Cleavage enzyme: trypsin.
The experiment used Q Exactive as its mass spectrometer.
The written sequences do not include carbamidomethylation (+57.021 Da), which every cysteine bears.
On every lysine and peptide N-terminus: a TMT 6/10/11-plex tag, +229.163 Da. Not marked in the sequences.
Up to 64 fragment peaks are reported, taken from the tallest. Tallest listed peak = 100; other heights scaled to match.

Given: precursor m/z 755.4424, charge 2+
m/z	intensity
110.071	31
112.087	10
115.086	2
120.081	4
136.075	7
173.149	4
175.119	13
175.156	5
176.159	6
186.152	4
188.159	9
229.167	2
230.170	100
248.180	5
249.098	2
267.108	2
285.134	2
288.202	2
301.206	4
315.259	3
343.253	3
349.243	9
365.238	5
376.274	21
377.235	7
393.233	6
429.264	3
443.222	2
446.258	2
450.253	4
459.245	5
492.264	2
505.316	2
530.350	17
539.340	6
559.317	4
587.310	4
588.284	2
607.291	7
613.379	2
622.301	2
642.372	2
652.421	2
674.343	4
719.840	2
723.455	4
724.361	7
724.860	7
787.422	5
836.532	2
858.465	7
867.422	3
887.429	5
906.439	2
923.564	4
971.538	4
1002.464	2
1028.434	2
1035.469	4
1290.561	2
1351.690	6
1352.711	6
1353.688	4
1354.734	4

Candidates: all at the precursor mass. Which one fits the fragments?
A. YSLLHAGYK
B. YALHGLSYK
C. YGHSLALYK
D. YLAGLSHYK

Answer: C
b and y ions matched in the spectrum: 4 for A, 4 for B, 13 for C and 4 for D.

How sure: 99%
Explained peaks:
376.274  y1
539.340  y2
652.421  y3
723.455  y4
836.532  y5
923.564  y6
393.233  b1
450.253  b2
587.310  b3
674.343  b4
787.422  b5
858.465  b6
971.538  b7
365.238  a1
559.317  a3
110.071  imm H
136.075  imm Y
230.170  intact tag